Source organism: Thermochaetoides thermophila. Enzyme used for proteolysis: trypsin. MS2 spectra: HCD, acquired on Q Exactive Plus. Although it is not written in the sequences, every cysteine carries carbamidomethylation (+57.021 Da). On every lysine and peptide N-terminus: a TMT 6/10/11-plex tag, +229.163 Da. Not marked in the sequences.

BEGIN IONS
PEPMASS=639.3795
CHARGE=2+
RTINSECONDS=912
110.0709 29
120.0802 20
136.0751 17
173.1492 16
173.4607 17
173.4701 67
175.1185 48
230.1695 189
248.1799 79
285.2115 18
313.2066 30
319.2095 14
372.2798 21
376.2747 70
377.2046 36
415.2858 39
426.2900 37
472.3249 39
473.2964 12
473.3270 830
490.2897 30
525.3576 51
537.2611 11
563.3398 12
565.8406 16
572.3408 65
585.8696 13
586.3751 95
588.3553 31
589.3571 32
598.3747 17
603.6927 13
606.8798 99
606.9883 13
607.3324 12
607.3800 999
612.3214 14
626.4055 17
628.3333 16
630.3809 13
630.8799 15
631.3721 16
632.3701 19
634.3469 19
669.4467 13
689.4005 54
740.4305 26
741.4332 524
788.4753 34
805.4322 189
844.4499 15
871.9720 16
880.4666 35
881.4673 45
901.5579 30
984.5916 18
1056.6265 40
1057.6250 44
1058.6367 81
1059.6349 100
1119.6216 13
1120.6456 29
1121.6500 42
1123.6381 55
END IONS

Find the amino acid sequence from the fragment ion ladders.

A neutral mass of 1276.744 Da follows from the precursor at m/z 639.3795 with charge 2+.

Reading the y ions from the C-terminus, with water plus a proton (19.018) as the start:
y1 376.2747: +357.2569 = K(+229.16)
y2 473.3270: +97.0523 = P
y3 588.3553: +115.0283 = D
y4 689.4005: +101.0452 = T
y5 788.4753: +99.0748 = V
y6 901.5579: +113.0826 = L/I
Mass difference, last y ion to MH+: 376.19 = M(+15.99) with the terminal +229.16

b series from the N-terminal end, starting value H+ (1.007):
b1 377.2046: +376.1973 = M(+15.99) with the terminal +229.16
b2 490.2897: +113.0851 = L/I
b3 589.3571: +99.0674 = V
b5 805.4322: +216.0751 = maybe D + T, or E + S; order not shown
Interval from the last b ion to the full peptide (MH+ less H2O): 454.31 = maybe K(+229.16) + P; order not shown

Assigned peptide M[Oxidation]LVTDPK, theoretical mass 1276.747 Da. Caveat: nothing in these steps tells L from I.

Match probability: 0.99
Explained peaks: intact tag 230.1695, y1 376.2747, b1 377.2046, b2-CH4SO 426.2900, y2 473.3270, b2 490.2897, b3-CH4SO 525.3576, y3 588.3553, b3 589.3571, prec-CH4SO²⁺ 607.3800, b4-CH4SO 626.4055, prec-H2O²⁺ 630.3809, prec-H2O²⁺ iso1 630.8799, y4 689.4005, b5-CH4SO 741.4332, y5 788.4753, b5 805.4322, y6 901.5579